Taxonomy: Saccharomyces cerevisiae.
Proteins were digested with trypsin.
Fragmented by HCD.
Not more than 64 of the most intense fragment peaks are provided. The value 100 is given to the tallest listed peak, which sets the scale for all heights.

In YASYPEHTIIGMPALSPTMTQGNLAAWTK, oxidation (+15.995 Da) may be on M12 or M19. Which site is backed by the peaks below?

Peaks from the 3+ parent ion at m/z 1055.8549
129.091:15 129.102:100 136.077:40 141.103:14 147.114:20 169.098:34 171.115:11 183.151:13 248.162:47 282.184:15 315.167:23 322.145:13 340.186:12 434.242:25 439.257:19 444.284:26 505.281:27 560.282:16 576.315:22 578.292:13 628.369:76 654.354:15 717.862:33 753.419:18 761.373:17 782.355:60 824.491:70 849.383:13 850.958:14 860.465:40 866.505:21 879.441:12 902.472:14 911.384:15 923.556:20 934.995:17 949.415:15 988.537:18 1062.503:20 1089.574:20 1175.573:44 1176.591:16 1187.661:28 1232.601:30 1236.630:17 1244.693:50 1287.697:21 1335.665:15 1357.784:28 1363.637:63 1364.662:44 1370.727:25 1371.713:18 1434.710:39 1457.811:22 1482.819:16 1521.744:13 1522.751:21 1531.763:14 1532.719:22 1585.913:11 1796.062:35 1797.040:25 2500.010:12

Position of the modification: M19. Written out: YASYPEHTIIGMPALSPTM[+15.9949]TQGNLAAWTK. M19 fits y(13)(2+) at 717.862, b(12) at 1363.637 and y(13) at 1434.710; the alternative, M12, fails to.

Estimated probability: 0.99
Peak annotations:
129.10: y(1)-H2O
136.08: Y immonium
147.11: y(1)
248.16: y(2)
282.18: PAL internal
322.15: b(3)
434.24: y(3)
505.28: y(4)
576.32: y(5)
717.86: y(13)(2+)
761.37: y(14)(2+)
860.47: y(8)
949.42: b(8)
988.54: y(9)
1062.50: b(9)
1089.57: y(10)
1175.57: b(10)
1232.60: b(11)
1236.63: y(11)
1363.64: b(12)
1434.71: y(13)
1521.74: y(14)
1522.75: y(14) iso1
1531.76: b(14)